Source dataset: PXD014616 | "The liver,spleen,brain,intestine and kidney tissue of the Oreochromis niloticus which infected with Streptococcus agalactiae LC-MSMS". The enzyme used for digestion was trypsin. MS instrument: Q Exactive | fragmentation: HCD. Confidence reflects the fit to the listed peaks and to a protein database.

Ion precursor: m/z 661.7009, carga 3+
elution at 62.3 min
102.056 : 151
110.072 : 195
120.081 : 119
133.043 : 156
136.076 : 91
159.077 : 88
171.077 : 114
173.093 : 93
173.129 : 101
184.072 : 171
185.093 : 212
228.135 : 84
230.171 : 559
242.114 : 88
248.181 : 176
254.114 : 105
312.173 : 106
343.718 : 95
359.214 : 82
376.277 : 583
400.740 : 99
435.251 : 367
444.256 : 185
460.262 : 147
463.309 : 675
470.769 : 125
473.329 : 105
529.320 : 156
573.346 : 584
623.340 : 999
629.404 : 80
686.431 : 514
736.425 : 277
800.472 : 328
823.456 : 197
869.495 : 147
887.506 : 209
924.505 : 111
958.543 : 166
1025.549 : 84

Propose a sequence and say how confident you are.
#1 (tmt)-ETLLNSATTSLC(cam)SK(tmt), 0.99

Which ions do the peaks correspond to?
102.056	imm(E)
133.043	imm(C(cam))
159.077	SA internal
173.093	AT internal
228.135	LN internal
230.171	whole tag
312.173	y3++
359.214	b1
376.277	y1
460.262	b2
463.309	y2
573.346	b3
623.340	y3
686.431	b4
736.425	y4
800.472	b5
823.456	y5
869.495	b6-H2O
887.506	b6
924.505	y6
958.543	b7
1025.549	y7

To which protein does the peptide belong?
T-complex protein 1 subunit delta (CCT4, I3ITU6), residues 158 to 171.